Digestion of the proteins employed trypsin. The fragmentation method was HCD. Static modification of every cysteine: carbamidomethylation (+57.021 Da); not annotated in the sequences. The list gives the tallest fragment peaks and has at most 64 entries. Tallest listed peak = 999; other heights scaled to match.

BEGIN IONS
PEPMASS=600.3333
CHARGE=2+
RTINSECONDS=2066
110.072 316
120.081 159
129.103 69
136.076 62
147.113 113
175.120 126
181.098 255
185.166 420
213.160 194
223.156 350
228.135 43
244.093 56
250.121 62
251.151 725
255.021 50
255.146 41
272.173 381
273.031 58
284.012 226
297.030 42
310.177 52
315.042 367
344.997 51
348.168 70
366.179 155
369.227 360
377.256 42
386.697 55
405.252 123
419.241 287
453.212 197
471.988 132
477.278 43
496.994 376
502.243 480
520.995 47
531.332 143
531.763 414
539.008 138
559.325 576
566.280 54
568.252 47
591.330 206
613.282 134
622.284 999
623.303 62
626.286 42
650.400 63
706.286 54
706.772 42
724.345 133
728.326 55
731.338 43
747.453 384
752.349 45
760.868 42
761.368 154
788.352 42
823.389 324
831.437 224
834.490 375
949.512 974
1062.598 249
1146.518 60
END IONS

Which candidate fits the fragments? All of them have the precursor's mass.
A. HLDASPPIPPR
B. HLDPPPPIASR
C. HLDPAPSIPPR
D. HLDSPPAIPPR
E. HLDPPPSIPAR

D fits best. Matched b and y ion counts: 9 for A, 6 for B, 9 for C, 12 for D and 6 for E.

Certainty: 99%
Fragment matches: {"Imm-H": 110.072, "y1": 175.120, "a2": 223.156, "b2": 251.151, "y2-NH3": 255.146, "y2": 272.173, "b3-H2O": 348.168, "b3": 366.179, "y3": 369.227, "b4": 453.212, "precursor-H2O++": 591.330, "y6": 650.400, "y7": 747.453, "b8": 831.437, "y8": 834.490, "y9": 949.512, "y10": 1062.598}